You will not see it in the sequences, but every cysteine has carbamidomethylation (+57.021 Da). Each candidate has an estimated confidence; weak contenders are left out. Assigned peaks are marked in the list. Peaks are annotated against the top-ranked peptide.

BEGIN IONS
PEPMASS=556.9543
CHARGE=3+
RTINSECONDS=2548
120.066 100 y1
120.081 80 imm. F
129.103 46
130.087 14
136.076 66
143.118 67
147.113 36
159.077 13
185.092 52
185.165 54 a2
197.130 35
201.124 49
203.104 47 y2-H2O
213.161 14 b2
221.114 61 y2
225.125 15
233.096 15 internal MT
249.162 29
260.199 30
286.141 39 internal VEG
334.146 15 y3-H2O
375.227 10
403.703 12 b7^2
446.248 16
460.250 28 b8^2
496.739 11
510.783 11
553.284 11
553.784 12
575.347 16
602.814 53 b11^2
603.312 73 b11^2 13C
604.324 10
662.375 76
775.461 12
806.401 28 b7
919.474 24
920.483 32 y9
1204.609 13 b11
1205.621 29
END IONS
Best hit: VIHDHFGIVEGLMTT, probability 0.99
Mods: none; Molecular formula: C75H117N19O22S; Error: +4.2 ppm; Share of listed intensity explained: 49%; Order not shown by the fragments: V1-I2, H3-F6, V9-G11, L12-M13

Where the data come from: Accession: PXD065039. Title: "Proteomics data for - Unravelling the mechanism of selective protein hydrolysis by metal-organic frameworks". The sample under study is from Bos taurus. The sample: material: purified myoglobin; treatment: UiO-66 hydrolysis. Peptides were produced with trypsin as the protease. Mass spectrometer used: Q Exactive HF.